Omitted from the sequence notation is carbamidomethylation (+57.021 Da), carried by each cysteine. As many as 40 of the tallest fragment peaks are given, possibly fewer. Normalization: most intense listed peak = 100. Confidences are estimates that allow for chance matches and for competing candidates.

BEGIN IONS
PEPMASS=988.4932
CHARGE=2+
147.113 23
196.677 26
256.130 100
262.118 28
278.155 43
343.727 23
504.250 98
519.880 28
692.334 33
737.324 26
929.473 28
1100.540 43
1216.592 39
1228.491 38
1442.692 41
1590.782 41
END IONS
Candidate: VSSLFNLDTAHVTSPEMK (confidence 0.90)
Mods: none
Chemical formula: C86H138N22O29S
Monoisotopic mass: 1974.9721 Da
Error: -0.1 ppm
Explained intensity: 62%
Observed mass: 1974.972 Da
Order not shown by the fragments: V1-F5, N6-D8, T9-V12, T13-S14, P15-E16
Fragment assignments: 256.130 [b_3-H2O+] | 504.250 [y_4+] | 1100.540 [y_10+] | 278.155 [y_2+] | 1442.692 [y_13+] | 692.334 [y_6+] | 262.118 [internal-FN] | 147.113 [y_1+]

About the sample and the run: Species listed for the study: Spodoptera frugiperda and Trichoplusia ni. Experimental condition: strain: High Five; material: cells; extract: tryptic peptides, high pH reversed-phase prefractionated; method: MaxQuant Andromeda peak list, HCD FTMS. Proteolytic enzyme: trypsin. Multiply charged fragments may be listed at their singly charged m/z, since the data were charge-deconvoluted.